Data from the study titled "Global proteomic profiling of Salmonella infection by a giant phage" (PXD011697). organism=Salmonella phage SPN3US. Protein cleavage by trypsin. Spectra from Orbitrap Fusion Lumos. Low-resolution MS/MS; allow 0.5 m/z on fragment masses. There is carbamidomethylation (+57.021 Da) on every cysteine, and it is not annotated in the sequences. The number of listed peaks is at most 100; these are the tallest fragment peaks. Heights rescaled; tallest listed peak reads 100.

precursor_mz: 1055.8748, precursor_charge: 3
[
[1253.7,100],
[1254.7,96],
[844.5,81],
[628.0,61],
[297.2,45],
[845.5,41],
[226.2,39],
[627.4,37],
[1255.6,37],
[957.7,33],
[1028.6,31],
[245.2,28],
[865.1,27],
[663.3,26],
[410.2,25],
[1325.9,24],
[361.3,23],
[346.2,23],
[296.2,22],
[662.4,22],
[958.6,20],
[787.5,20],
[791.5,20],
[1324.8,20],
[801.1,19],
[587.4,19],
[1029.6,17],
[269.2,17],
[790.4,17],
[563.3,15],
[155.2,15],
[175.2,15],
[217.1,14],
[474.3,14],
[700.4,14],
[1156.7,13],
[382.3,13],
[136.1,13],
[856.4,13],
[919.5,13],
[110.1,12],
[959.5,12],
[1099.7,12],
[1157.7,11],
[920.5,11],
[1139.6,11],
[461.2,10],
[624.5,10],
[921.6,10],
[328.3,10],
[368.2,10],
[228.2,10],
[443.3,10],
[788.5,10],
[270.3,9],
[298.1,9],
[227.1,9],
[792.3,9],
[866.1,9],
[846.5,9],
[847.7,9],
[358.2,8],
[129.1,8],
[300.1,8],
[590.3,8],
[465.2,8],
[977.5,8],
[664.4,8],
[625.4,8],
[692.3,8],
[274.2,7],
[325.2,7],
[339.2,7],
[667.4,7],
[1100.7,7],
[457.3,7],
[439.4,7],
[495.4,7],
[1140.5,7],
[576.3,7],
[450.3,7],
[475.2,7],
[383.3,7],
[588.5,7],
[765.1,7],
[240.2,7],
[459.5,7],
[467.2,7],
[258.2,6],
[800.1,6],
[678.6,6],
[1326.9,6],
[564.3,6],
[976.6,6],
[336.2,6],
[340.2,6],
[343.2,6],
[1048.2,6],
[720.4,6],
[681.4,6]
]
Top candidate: SAHPGIVQEGYDETDEIAPGAALGSLLLSVR [high, 99%]
Calculated mass: 3164.5990 Da
Mass error: +1.1 ppm
Bonds covered: 25 of 30
Taxon: Salmonella phage
Order not shown by the fragments: S1-H3, P4-G5, T14-E16
Labelled peaks:
ion	m/z
y1 +R	175.2
y2 +V	274.2
y3 +S	361.3
y4 +L	474.3
y5 +L	587.4
y6 +L	700.4
y7 +S	787.5
y8 +G	844.5
y9 +L	957.7
y10 +A	1028.6
y11 +A	1099.7
y12 +G	1156.7
y13 +P	1253.7
y13++	627.4
y14 +A	1324.8
b3 +SAH	296.2
b5 +PG	450.3
b6 +I	563.3
b7 +V	662.4
b8 +Q	790.4
b9 +E	919.5
b10 +G	976.6
b11 +Y	1139.6
b12++ +D	628.0
b13++ +E	692.3
b16++ +TDE	865.1
y3-H2O	343.2
y4-NH3	457.3
b15-H2O++	791.5
immonium H	110.1
immonium Y	136.1
b6 13C	564.3
y5 13C	588.5
y7 13C	788.5
y8 13C	845.5
y9 13C	958.6
y10 13C	1029.6
y11 13C	1100.7
b11 13C	1140.5
y12 13C	1157.7